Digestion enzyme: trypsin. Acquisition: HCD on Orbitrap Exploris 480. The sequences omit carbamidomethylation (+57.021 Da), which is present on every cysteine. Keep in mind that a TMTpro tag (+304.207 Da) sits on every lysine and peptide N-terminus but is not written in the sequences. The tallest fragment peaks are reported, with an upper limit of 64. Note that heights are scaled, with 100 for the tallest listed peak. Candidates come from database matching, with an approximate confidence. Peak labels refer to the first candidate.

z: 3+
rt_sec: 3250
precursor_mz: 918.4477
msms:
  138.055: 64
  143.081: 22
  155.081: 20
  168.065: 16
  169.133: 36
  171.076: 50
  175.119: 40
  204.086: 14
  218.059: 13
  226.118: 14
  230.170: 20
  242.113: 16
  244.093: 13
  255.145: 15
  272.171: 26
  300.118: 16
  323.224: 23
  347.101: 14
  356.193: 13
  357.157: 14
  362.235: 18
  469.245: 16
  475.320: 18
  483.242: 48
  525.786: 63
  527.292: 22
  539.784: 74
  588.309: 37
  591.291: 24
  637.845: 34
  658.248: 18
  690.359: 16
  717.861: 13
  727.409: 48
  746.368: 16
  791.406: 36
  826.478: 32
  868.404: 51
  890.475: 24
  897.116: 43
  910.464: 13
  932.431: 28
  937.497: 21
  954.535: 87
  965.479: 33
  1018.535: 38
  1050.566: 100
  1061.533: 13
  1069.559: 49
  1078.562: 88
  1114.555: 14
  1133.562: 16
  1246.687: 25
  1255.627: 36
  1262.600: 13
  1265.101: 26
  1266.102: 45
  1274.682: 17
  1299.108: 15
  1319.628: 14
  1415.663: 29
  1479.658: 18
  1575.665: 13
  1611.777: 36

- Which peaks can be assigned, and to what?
  - y1, 175.119
- y2, 272.171
- y5, 591.291
- y6, 690.359
- y7, 791.406
- y8, 890.475
- y9, 1018.535
- y10, 1133.562
- y11, 1262.600
- y12, 1319.628
- y13, 1479.658
- b5, 965.479
- b5(2+), 483.242
- b6, 1078.562
- b6(2+), 539.784
- b7(2+), 588.309
- b8, 1274.682
- b8(2+), 637.845
- b9(2+), 717.861
- b10(2+), 746.368
- b12(2+), 868.404
- b13(2+), 932.431
- y2-NH3, 255.145
- y3-NH3, 356.193
- y5-CH4SO, 527.292
- y7-CH4SO, 727.409
- y8-CH4SO, 826.478
- y9-CH4SO, 954.535
- y10-CH4SO, 1069.559
- y12-CH4SO, 1255.627
- y13-CH4SO, 1415.663
- y15-CH4SO, 1611.777
- b6-NH3, 1061.533
- a6, 1050.566
- a8, 1246.687
- p-CH4SO(3+), 897.116
- internal CGQ(deam), 347.101
- internal PVC, 357.157
- internal PVCGQ(deam)D, 658.248

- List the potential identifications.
  1) RQECSIPVCGQ(deam)DQVTVAM(ox)TPR (99%)

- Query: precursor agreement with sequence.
  Theoretical m/z = 918.4495, thus error = -2.0 ppm.

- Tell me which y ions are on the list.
  y1, y2, y5, y6, y7, y8, y9, y10, y11, y12 and y13.